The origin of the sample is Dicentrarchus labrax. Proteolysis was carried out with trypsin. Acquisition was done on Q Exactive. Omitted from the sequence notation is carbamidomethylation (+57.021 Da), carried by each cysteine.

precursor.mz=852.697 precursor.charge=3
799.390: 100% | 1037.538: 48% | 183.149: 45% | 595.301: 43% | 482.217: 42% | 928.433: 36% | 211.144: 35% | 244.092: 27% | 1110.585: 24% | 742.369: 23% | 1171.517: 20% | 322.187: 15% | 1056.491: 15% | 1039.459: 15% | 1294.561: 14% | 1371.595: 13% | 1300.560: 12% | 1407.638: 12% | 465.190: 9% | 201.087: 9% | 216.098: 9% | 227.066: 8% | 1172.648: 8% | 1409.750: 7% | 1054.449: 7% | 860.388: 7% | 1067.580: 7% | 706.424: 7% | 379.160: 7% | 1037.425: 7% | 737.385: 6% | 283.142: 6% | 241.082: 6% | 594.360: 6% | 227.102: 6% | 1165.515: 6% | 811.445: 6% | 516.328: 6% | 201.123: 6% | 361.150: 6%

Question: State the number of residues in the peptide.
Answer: The peptide is 22 residues long.

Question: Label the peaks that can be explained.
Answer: 322.187 y2+, 482.217 y3+, 595.301 y4+, 742.369 y5+, 799.390 y6+, 928.433 y7+, 1056.491 y8+, 1171.517 y9+, 1300.560 y10+, 1371.595 y11+, 244.092 b3+, 1054.449 b10+, 465.190 y3-NH3+, 1039.459 y8-NH3+, 1037.425 b10-NH3+, 216.098 a3+, 201.087 internal AE

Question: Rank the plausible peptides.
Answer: {"GDAYFNTGDLMAEDQEGFICFR": "near certain"}

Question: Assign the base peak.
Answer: The peak at m/z 799.390 is the ion y6+, which here means the last 6 residues (GFICFR), charge 1+.